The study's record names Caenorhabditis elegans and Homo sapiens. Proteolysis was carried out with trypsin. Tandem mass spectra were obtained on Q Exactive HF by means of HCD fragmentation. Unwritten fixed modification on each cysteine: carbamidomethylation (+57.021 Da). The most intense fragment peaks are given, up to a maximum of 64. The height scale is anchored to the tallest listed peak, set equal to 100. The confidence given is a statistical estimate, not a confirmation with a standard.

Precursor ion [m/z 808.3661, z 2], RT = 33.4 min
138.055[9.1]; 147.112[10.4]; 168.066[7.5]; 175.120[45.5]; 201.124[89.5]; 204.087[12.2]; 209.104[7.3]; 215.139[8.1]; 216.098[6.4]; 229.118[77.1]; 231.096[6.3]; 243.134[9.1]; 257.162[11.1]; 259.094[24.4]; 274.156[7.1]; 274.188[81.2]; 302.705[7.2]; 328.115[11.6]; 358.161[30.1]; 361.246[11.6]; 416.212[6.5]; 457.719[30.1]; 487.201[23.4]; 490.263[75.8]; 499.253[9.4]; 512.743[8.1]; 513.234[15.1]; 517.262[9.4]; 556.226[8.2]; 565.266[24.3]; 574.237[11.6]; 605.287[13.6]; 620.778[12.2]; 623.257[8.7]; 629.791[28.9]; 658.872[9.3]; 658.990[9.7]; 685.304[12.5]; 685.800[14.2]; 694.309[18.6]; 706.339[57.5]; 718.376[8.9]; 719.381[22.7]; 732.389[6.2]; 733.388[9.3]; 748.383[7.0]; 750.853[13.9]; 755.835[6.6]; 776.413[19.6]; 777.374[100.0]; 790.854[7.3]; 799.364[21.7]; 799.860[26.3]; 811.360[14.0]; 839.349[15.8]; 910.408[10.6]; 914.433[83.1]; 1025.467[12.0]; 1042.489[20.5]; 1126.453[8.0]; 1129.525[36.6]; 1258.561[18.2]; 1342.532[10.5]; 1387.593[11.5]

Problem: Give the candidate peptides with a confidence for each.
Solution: {"DLEESQHATDSEVR": "high"}

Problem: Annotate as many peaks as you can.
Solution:
mz,ion
175.120,y1
201.124,a2
209.104,internal HA
215.139,internal LE-CO
216.098,internal SQ
229.118,b2
231.096,internal EE-CO
243.134,internal LE
257.162,y2-NH3
259.094,internal EE
274.188,y2
358.161,b3
457.719,y8++
487.201,b4
490.263,y4
512.743,y9-H2O++
513.234,y9-NH3++
556.226,b5-H2O
565.266,y10++
574.237,b5
605.287,y5
620.778,y11-H2O++
629.791,y11++
685.304,y12-H2O++
685.800,y12-NH3++
694.309,y12++
706.339,y6
750.853,y13++
777.374,y7
799.364,parent-H2O++
799.860,parent-NH3++
811.360,a7
839.349,b7
914.433,y8
1025.467,y9-NH3
1042.489,y9
1126.453,b10
1129.525,y10
1258.561,y11
1342.532,b12
1387.593,y12

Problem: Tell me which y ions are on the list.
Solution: y1, y2, y4, y5, y6, y7, y8, y9, y10, y11, y12 and y13.

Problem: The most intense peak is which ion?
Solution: The ion at m/z 777.374 is y7, corresponding to the last 7 residues (ATDSEVR), charge 1+.

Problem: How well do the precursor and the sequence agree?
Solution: Calc. m/z 808.3634, error +3.4 ppm.

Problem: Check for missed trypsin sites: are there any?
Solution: No, none.